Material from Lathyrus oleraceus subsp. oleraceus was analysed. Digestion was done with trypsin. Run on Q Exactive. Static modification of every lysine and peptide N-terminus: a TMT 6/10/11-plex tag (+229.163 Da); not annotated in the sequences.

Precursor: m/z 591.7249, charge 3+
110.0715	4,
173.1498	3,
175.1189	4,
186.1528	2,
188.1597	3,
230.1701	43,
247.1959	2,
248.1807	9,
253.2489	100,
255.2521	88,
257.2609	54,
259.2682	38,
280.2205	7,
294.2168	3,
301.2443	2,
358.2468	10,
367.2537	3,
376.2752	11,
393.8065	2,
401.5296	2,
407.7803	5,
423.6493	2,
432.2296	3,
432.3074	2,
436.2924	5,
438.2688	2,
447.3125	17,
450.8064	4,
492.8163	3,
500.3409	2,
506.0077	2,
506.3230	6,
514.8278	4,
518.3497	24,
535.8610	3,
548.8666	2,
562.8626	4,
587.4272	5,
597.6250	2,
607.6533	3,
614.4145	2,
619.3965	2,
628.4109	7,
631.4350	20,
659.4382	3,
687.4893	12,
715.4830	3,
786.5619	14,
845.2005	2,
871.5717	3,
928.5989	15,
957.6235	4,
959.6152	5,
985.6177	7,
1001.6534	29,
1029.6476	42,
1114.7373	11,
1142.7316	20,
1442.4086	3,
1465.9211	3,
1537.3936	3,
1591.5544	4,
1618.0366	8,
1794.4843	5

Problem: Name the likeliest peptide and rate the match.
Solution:
1. KQVGGTILAAK [99%]

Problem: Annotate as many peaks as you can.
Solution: 230.1701 [cleaved tag] | 294.2168 [b1++] | 358.2468 [b2++] | 376.2752 [y1+] | 407.7803 [b3++] | 436.2924 [b4++] | 447.3125 [y2+] | 500.3409 [y3-H2O+] | 506.3230 [b6-H2O++] | 518.3497 [y3+] | 562.8626 [b7-H2O++] | 587.4272 [b1+] | 614.4145 [y4-NH3+] | 628.4109 [b8++] | 631.4350 [y4+] | 687.4893 [a2+] | 715.4830 [b2+] | 786.5619 [a3+] | 871.5717 [b4+] | 928.5989 [b5+] | 959.6152 [y8+] | 1001.6534 [a6+] | 1029.6476 [b6+] | 1114.7373 [a7+] | 1142.7316 [b7+]